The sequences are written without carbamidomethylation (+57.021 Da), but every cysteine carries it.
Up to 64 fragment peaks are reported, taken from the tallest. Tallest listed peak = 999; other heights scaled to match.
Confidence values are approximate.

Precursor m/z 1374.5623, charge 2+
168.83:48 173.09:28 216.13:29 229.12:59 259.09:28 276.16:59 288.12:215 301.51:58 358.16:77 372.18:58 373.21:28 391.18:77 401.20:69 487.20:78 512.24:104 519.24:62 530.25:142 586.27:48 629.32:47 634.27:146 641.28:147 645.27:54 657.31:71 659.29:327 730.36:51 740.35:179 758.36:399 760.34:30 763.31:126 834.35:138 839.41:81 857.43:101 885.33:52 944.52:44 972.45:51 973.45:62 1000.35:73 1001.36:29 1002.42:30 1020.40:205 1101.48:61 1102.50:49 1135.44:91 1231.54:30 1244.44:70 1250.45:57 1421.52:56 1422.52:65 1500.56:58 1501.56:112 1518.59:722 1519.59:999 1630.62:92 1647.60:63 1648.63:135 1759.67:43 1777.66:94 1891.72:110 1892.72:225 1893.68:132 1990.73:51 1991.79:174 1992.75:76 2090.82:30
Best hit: TADLEEVVDEEPGNDDGEAEDQDEK
Match probability: 99%
Mods: none; Formula: C109H166N28O55; Precursor mass error: +1.7 ppm; From protein: SRSF protein kinase 2 (SRPK2, A0A8V0Y823); Residues: 359-383; Stretches of unproven order: T1-A2, G13-N14, G17-E18, E24-K25
Marked peaks:
168.83 48 ?
173.09 28 b2
216.13 29 ?
229.12 59 internal DL
259.09 28 internal EE
276.16 59 y2
288.12 215 b3
301.51 58 ?
358.16 77 internal DLE
372.18 58 internal LEE
373.21 28 a4
391.18 77 y3
401.20 69 b4
487.20 78 internal DLEE
512.24 104 b5-H2O
519.24 62 y4
530.25 142 b5
586.27 48 ?
629.32 47 ?
634.27 146 y5
641.28 147 b6-H2O
645.27 54 ?
657.31 71 ?
659.29 327 b6
730.36 51 a7
740.35 179 b7-H2O
758.36 399 b7
760.34 30 ?
763.31 126 y6
834.35 138 y7
839.41 81 b8-H2O
857.43 101 b8
885.33 52 ?
944.52 44 ?
972.45 51 b9
973.45 62 b9 13C
1000.35 73 ?
1001.36 29 ?
1002.42 30 y9-H2O
1020.40 205 y9
1101.48 61 b10
1102.50 49 ?
1135.44 91 y10
1231.54 30 ?
1244.44 70 ?
1250.45 57 y11
1421.52 56 y13
1422.52 65 y13 13C
1500.56 58 y14-H2O
1501.56 112 y14-NH3
1518.59 722 y14
1519.59 999 y14 13C
1630.62 92 y15-NH3
1647.60 63 y15
1648.63 135 ?
1759.67 43 y16-NH3
1777.66 94 ?
1891.72 110 y17
1892.72 225 y17 13C
1893.68 132 ?
1990.73 51 y18
1991.79 174 ?
1992.75 76 ?
2090.82 30 ?

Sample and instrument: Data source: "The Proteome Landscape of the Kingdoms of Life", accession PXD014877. Sample conditions: organism: Gallus gallus; fraction: high-pH fraction 7. Peptides were produced with trypsin as the protease. MS instrument: Q Exactive | fragmentation: HCD.